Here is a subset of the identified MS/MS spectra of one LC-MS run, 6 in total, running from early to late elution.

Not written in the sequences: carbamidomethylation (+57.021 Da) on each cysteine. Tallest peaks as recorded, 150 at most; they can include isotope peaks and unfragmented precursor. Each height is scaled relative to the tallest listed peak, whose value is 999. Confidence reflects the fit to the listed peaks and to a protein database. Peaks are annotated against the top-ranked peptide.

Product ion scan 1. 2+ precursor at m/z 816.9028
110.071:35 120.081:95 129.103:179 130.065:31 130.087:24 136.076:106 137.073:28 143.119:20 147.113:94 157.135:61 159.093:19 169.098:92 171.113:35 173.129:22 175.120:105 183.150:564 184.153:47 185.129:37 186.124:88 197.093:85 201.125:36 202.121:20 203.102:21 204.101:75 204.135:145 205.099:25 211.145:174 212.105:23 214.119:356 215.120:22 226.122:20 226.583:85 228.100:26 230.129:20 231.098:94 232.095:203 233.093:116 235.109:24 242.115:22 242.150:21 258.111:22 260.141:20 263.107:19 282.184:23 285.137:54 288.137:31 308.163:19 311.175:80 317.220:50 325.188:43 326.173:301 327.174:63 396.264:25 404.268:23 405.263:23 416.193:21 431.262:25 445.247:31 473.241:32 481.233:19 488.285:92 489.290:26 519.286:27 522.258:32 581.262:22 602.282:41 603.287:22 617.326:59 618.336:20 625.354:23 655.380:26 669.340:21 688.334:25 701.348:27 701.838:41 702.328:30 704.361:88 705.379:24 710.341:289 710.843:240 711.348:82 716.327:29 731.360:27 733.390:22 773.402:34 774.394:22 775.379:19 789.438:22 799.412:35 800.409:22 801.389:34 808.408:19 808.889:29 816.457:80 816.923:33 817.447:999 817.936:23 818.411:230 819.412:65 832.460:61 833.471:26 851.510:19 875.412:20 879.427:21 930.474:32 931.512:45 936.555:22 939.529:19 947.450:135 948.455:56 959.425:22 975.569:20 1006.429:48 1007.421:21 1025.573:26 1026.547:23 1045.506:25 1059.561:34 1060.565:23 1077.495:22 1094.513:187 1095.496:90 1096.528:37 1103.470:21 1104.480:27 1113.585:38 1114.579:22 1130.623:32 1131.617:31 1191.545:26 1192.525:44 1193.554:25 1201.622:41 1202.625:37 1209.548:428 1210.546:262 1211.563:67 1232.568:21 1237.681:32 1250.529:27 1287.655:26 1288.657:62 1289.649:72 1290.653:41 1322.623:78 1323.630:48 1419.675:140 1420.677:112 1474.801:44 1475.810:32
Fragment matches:
| m/z | ion |
|---|---|
| 147.113 | y1 +K |
| 204.135 | y2 +G |
| 317.220 | y3 +L |
| 431.262 | y4 +N |
| 488.285 | y5 +G |
| 617.326 | y6 +E |
| 704.361 | y7 +S |
| 947.450 | y9 +EN |
| 1094.513 | y10 +F |
| 1209.548 | y11 +D |
| 1322.623 | y12 +I |
| 1419.675 | y13 +P |
| 710.341 | y13^2 |
| 214.119 | b2 +VN |
| 311.175 | b3 +P |
| 129.103 | y1-18 |
| 130.087 | y1-17 |
| 801.389 | y8-17 |
| 1077.495 | y10-17 |
| 1191.545 | y11-18 |
| 1192.525 | y11-17 |
| 701.348 | y13-18^2 |
| 701.838 | y13-17^2 |
| 197.093 | b2-17 |
| 522.258 | b5-17 |
| 186.124 | a2 |
| 325.188 | NPI internal |
| 326.173 | PID internal |
| 473.241 | PIDF internal |
| 602.282 | PIDFE internal |
| 716.327 | PIDFEN internal |
| 120.081 | imm. F |
| 215.120 | b2 iso1 |
| 327.174 | PID internal iso1 |
| 489.290 | y5 iso1 |
| 603.287 | PIDFE internal iso1 |
| 710.843 | y13^2 iso1 |
| 711.348 | y13^2 iso2 |
| 948.455 | y9 iso1 |
| 1210.546 | y11 iso1 |
| 1323.630 | y12 iso1 |
| 1420.677 | y13 iso1 |
Putative IDs: {"VNPIDFENSEGNLGK": 0.99}
Elemental formula: C70H109N19O26 | Theoretical neutral mass: 1631.7791 Da | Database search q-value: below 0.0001

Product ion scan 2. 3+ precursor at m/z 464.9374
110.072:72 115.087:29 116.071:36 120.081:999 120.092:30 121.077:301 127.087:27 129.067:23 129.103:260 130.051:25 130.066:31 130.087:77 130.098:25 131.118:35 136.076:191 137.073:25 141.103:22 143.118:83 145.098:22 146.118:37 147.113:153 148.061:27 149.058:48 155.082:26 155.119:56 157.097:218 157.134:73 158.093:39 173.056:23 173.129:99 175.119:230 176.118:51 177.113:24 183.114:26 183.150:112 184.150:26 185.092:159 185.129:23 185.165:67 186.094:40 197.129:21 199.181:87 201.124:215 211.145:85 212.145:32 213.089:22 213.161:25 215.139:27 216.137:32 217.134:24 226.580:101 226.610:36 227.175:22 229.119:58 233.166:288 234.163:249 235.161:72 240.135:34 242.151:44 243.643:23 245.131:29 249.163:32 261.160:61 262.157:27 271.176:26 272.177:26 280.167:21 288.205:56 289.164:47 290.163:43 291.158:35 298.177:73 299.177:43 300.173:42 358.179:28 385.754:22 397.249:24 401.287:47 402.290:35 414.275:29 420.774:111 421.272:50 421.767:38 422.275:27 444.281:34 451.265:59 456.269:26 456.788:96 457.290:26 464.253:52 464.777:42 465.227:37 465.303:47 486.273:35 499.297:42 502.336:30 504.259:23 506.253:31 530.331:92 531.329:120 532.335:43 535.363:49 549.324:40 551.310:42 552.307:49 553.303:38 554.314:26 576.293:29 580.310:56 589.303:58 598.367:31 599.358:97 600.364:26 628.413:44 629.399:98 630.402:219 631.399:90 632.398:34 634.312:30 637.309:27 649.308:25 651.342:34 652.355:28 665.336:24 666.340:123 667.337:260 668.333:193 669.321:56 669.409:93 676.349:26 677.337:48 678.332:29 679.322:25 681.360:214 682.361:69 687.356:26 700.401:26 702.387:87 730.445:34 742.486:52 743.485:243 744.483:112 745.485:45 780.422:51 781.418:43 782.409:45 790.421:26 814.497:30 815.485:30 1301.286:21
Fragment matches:
| m/z | ion |
|---|---|
| 175.119 | y1 +R |
| 288.205 | y2 +L |
| 451.265 | y3 +Y |
| 580.310 | y4 +E |
| 681.360 | y5 +T |
| 486.273 | b4 |
| 243.643 | b4^2 |
| 599.358 | b5 +L |
| 553.303 | b9^2 |
| 158.093 | y1-17 |
| 271.176 | y2-17 |
| 422.275 | b4-64 |
| 535.363 | b5-64 |
| 136.076 | imm. Y |
| 600.364 | b5 iso1 |
| 682.361 | y5 iso1 |
Putative IDs: {"KPLM[Oxidation]LITEYLR": 0.90}
Elemental formula: C64H109N15O17S | Theoretical neutral mass: 1391.7847 Da | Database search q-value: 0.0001 | From protein: Serine/threonine-protein kinase VIK (VIK, Q9XI87)

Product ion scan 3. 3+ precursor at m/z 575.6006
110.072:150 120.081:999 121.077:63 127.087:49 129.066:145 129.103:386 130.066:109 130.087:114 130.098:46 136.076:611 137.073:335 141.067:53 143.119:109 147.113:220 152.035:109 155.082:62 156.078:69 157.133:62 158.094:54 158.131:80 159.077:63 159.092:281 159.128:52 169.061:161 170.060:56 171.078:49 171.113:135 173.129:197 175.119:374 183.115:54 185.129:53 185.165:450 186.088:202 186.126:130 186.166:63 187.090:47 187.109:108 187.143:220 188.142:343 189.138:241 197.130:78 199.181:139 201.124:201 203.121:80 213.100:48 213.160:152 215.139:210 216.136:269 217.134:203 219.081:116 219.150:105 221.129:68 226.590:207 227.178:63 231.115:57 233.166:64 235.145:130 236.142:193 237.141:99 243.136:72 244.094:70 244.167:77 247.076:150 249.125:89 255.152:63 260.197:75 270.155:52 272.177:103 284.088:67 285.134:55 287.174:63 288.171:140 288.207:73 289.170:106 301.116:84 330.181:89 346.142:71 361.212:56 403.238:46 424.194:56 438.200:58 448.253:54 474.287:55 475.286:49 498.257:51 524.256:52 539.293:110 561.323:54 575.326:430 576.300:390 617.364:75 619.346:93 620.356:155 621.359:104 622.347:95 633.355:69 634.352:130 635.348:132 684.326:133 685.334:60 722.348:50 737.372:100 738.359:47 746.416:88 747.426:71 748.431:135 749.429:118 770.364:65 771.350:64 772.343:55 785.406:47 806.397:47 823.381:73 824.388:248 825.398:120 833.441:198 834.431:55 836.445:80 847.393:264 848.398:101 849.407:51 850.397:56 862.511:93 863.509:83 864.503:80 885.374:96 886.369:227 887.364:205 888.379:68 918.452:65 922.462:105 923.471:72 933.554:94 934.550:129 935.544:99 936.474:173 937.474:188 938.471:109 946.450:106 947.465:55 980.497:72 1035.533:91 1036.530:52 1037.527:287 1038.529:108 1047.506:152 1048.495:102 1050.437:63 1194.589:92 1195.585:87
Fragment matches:
| m/z | ion |
|---|---|
| 175.119 | y1 +R |
| 498.257 | y3 +HW |
| 684.326 | y5 +GE |
| 847.393 | y6 +Y |
| 424.194 | y6^2 |
| 946.450 | y7 +V |
| 1047.506 | y8 +T |
| 524.256 | y8^2 |
| 1194.589 | y9 +F |
| 770.364 | y12^2 +DMV |
| 186.088 | b2 +GQ |
| 301.116 | b3 +D |
| 169.061 | b2-17 |
| 284.088 | b3-17 |
| 158.094 | a2 |
| 110.072 | imm. H |
| 120.081 | imm. F |
| 136.076 | imm. Y |
| 159.092 | imm. W |
| 187.090 | b2 iso1 |
| 685.334 | y5 iso1 |
| 848.398 | y6 iso1 |
| 849.407 | y6 iso2 |
| 1195.585 | y9 iso1 |
Putative IDs: {"GQDMVFTVYGEHWR": 0.99}
Elemental formula: C78H109N21O22S | Theoretical neutral mass: 1723.7777 Da | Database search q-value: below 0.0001

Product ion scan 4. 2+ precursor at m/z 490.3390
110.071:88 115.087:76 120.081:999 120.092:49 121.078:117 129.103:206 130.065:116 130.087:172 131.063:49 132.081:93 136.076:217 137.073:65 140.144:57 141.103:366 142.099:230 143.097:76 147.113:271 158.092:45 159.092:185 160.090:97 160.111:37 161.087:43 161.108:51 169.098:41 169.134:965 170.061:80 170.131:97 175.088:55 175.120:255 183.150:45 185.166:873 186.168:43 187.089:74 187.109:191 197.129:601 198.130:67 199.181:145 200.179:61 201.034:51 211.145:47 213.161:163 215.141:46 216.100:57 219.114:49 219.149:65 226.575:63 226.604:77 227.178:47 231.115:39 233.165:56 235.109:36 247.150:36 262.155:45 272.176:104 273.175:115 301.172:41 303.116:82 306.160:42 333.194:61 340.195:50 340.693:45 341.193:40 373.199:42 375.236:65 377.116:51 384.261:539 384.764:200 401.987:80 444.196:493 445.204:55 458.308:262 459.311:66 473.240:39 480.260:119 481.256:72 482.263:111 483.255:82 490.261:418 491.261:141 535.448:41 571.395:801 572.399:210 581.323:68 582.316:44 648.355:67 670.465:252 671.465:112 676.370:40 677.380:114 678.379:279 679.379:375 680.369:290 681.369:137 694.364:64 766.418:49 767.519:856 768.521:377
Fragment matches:
| m/z | ion |
|---|---|
| 175.120 | y1 +R |
| 458.308 | y4 +GIL |
| 571.395 | y5 +I |
| 670.465 | y6 +V |
| 767.519 | y7 +P |
| 384.261 | y7^2 |
| 213.161 | b2 +VI |
| 158.092 | y1-17 |
| 185.166 | a2 |
| 186.168 | a2 iso1 |
| 384.764 | y7^2 iso1 |
| 459.311 | y4 iso1 |
| 572.399 | y5 iso1 |
| 671.465 | y6 iso1 |
| 768.521 | y7 iso1 |
Putative IDs: {"VIPVIGILR": 0.99}
Elemental formula: C47H86N12O10 | Theoretical neutral mass: 978.6590 Da | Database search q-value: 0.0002

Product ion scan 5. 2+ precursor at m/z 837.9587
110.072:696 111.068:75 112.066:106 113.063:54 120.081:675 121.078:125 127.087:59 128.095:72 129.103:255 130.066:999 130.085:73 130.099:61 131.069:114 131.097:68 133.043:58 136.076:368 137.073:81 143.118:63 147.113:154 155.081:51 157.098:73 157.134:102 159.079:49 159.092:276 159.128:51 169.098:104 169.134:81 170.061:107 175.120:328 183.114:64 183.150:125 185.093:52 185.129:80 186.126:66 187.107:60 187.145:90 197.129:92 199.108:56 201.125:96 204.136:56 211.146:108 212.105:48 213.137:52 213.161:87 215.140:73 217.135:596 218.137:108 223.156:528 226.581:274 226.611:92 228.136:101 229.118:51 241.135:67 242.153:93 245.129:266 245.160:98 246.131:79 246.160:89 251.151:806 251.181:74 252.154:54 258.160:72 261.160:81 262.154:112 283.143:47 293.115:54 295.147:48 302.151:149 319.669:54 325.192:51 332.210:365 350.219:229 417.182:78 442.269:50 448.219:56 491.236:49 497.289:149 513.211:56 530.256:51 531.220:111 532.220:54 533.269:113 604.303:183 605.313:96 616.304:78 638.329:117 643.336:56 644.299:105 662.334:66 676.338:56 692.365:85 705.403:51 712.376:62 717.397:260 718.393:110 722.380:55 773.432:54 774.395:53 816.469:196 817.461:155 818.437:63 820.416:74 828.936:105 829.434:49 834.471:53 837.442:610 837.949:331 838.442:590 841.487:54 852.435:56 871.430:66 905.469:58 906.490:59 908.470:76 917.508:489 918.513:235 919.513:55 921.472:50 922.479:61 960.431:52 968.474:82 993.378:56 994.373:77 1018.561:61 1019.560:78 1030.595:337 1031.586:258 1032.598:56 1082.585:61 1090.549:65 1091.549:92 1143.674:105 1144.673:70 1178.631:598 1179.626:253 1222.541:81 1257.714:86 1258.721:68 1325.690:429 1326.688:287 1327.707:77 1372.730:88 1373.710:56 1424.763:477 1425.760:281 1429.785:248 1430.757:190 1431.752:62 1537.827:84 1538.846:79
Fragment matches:
| m/z | ion |
|---|---|
| 175.120 | y1 +R |
| 1178.631 | y9 |
| 1325.690 | y10 +F |
| 1424.763 | y11 +V |
| 251.151 | b2 +HL |
| 350.219 | b3 +V |
| 497.289 | b4 +F |
| 332.210 | b3-18 |
| 223.156 | a2 |
| 110.072 | imm. H |
| 120.081 | imm. F |
| 252.154 | b2 iso1 |
| 1179.626 | y9 iso1 |
| 1326.688 | y10 iso1 |
| 1425.760 | y11 iso1 |
Putative IDs: {"HLVFPIFEFLQER": 0.99}
Elemental formula: C82H119N19O19 | Theoretical neutral mass: 1673.8930 Da | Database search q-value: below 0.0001 | From protein: Eukaryotic translation initiation factor 3 subunit E (TIF3E1, Q9C5Z3)

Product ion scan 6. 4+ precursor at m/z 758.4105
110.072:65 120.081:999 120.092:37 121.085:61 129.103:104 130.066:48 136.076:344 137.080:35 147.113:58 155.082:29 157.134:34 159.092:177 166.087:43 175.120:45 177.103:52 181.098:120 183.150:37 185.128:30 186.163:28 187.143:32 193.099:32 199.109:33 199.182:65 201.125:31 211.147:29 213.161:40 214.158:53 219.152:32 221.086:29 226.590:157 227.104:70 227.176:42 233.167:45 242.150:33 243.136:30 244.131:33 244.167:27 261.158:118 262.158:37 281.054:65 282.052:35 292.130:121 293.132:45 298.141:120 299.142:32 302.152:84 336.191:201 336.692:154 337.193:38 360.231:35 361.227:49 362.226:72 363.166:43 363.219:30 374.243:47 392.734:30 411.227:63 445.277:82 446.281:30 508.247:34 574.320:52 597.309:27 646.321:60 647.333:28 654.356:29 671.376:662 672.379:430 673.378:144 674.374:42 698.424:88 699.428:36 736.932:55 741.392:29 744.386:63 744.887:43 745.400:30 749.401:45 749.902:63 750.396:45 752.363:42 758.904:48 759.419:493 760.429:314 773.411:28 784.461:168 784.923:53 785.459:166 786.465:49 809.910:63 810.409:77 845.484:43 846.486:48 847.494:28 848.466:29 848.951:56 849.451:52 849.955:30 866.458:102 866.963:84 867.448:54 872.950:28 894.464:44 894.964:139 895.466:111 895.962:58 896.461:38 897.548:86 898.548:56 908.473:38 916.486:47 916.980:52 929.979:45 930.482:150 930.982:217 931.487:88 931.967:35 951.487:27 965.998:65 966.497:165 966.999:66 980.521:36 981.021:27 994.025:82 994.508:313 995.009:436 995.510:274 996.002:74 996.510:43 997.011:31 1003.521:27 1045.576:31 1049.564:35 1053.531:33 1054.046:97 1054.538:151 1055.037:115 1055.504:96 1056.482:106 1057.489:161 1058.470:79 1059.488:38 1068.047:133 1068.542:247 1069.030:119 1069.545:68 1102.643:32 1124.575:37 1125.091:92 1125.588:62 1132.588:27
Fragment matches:
| m/z | ion |
|---|---|
| 147.113 | y1 +K |
| 261.158 | y2 +N |
| 374.243 | y3 +L |
| 445.277 | y4 +A |
| 574.320 | y5 +E |
| 671.376 | y6 +P |
| 336.191 | y6^2 |
| 784.461 | y7 +I |
| 392.734 | y7^2 |
| 897.548 | y8 +I |
| 292.130 | b2 +YQ |
| 363.166 | b3 +A |
| 752.363 | b6 +FEL |
| 894.464 | b15^2 |
| 929.979 | b16^2 +A |
| 994.025 | b18^2 +AG |
| 129.103 | y1-18 |
| 244.131 | y2-17 |
| 654.356 | y6-17 |
| 242.150 | LGA internal |
| 298.141 | PEA internal |
| 411.227 | IPEA internal |
| 110.072 | imm. H |
| 120.081 | imm. F |
| 136.076 | imm. Y |
| 159.092 | imm. W |
| 121.085 | imm. F iso1 |
| 137.080 | imm. Y iso1 |
| 293.132 | b2 iso1 |
| 299.142 | PEA internal iso1 |
| 336.692 | y6^2 iso1 |
| 337.193 | y6^2 iso2 |
| 446.281 | y4 iso1 |
| 672.379 | y6 iso1 |
| 673.378 | y6 iso2 |
| 785.459 | y7 iso1 |
| 786.465 | y7 iso2 |
| 898.548 | y8 iso1 |
Putative IDs: {"YQAFELIHARWAMLGAAGFIIPEALNK": 0.99}
Elemental formula: C143H216N36O35S | Theoretical neutral mass: 3029.5950 Da | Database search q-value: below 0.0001

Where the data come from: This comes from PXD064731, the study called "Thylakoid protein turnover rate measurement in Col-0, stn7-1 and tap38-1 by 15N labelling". Taxon: Arabidopsis thaliana. The study asks how state transitions affect thylakoid protein turnover in Arabidopsis. In vivo 15N labelling was used to measure turnover rates in wild type Col-0 and in stn7-1 and tap38-1 knockout mutants, which are locked in State I and State II respectively. Only two wild-type runs, at labelling time points T0 and T1, are present here. Thylakoid proteins reduced (TCEP), alkylated (iodoacetamide), trypsin in-solution digest, C18 desalting; nano-LC (Ultimate 3000, PepMap C18) on Orbitrap Exploris 240 with a long acetonitrile gradient; 15N metabolic labelling for turnover. Sample conditions: strain: Col-0; genotype: wild type; treatment: 15N metabolic labelling. Proteins were digested with trypsin. Recorded with HCD fragmentation (instrument: Orbitrap Exploris 240).